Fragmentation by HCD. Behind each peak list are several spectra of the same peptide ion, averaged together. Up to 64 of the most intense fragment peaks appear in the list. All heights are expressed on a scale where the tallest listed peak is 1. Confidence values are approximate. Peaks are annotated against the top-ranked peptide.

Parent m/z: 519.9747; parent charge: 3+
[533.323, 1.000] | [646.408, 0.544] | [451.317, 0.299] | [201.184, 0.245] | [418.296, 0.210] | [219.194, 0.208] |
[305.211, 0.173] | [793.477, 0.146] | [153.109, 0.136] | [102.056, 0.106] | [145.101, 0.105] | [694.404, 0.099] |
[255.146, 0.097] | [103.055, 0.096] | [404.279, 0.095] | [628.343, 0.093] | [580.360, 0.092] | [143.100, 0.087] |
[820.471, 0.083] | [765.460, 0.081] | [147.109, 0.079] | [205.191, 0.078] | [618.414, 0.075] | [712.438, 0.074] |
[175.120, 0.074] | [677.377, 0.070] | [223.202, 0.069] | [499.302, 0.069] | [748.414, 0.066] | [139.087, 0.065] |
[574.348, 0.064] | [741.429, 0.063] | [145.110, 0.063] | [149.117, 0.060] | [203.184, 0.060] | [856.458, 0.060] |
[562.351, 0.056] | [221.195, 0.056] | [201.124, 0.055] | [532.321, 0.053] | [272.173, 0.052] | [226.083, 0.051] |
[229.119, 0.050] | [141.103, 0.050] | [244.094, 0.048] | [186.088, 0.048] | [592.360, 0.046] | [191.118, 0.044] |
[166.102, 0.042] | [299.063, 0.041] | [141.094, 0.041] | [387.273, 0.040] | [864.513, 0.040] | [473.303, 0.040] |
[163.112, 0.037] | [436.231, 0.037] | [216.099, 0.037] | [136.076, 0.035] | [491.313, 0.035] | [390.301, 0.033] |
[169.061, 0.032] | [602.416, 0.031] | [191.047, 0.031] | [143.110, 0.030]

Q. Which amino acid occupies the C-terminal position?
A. K, that is, lysine.

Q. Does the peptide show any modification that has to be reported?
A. Yes, modified as follows: an iTRAQ 8-plex tag on the N-terminus and an iTRAQ 8-plex tag on K8.

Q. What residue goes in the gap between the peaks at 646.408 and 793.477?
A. Gap 147.069: phenylalanine (F), residue mass 147.068.

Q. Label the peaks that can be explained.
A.
- y1, 451.317
- y2, 580.360
- y3, 694.404
- b1, 418.296
- b2, 533.323
- b3, 646.408
- b4, 793.477
- b5, 864.513
- y2-H2O, 562.351
- y3-NH3, 677.377
- y4-NH3, 748.414
- a1, 390.301
- a3, 618.414
- internal AN, 186.088
- internal DL-CO, 201.124
- internal NE-CO, 216.099
- internal NE-H2O, 226.083
- internal DL, 229.119
- internal NE, 244.094
- imm. E, 102.056
- whole tag, 305.211

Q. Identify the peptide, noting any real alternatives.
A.
1) [+304.2054]-LDLFANEK[+304.2054], probability 99%

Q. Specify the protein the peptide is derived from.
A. Fructose-1,6-bisphosphatase class 1 (fbp, P0A993), residues 65 to 72.

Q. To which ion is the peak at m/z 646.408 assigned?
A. m/z 646.408 corresponds to b3, i.e. the first 3 residues (LDL), charge 1+.

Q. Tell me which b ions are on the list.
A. b1, b2, b3, b4 and b5.

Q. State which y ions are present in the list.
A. y1, y2 and y3.